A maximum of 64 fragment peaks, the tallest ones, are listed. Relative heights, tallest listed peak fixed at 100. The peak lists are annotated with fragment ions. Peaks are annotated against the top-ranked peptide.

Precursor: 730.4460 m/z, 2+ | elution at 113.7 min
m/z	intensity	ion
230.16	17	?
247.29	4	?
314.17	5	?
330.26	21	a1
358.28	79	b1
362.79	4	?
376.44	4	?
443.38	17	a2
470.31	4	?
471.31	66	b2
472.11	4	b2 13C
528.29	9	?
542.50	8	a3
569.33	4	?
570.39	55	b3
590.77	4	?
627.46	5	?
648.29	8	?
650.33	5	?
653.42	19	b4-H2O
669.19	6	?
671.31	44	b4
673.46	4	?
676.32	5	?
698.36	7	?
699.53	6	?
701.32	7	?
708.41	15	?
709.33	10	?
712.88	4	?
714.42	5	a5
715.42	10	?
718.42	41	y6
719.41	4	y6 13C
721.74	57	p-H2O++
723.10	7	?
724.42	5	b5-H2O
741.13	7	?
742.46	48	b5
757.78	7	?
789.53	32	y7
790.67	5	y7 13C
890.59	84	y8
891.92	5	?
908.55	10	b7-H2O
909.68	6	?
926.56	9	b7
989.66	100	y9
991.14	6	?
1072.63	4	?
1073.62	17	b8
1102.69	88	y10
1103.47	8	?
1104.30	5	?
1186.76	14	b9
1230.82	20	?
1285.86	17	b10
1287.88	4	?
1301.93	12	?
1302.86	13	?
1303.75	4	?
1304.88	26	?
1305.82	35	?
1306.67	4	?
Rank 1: [TMT6plex]-QIVTAPSFLVR (0.99)
Monoisotopic mass: 1458.8761 Da
Mass error: +0.9 ppm
Share of listed intensity explained: 73%
Bonds covered: 9 of 10
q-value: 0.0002
Species: Paratrimastix pyriformis
Observed mass: 1458.877 Da
Order not shown by the fragments: P6-S7

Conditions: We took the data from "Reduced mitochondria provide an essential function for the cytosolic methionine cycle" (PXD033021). The sample under study is from Paratrimastix pyriformis. Recorded for this sample: material: cells; tmt channels: differential centrifugation subcellular fractions (LOPIT). Protease used: trypsin. Instrument used: Orbitrap Fusion. Fragmentation used: CID. Fragment m/z values are accurate only to about 0.5.